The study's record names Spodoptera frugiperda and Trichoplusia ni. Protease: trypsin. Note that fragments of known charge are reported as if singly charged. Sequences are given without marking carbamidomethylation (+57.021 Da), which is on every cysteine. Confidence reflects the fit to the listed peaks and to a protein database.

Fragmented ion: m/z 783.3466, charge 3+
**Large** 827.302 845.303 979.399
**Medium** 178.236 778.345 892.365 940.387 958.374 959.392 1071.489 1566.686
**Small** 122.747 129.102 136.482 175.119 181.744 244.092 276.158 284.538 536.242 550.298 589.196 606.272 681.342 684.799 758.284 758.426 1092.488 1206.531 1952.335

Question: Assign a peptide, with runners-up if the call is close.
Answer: HEDDFNSLLANLSNGDTNDEK
Probability: 0.99

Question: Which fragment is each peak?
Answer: y1-H2O 129.10, y2 276.16, b9++ 536.24, y5 606.27, b6 758.28, b7-H2O 827.30, b7 845.30, y8 892.37, b8-H2O 940.39, b8 958.37, y9 979.40, b9 1071.49, y10 1092.49, y11 1206.53

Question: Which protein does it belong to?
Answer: PIN2/TERF1-interacting telomerase inhibitor 1-like (LOC113499369, A0A7E5W5Y4, Trichoplusia ni), residues 80 to 100.

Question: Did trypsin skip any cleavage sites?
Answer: No site was missed.

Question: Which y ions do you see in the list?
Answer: y2, y5, y8, y9, y10 and y11.

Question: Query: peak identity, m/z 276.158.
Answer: The peak at m/z 276.158 is y2: the last 2 residues (EK), charge 1+.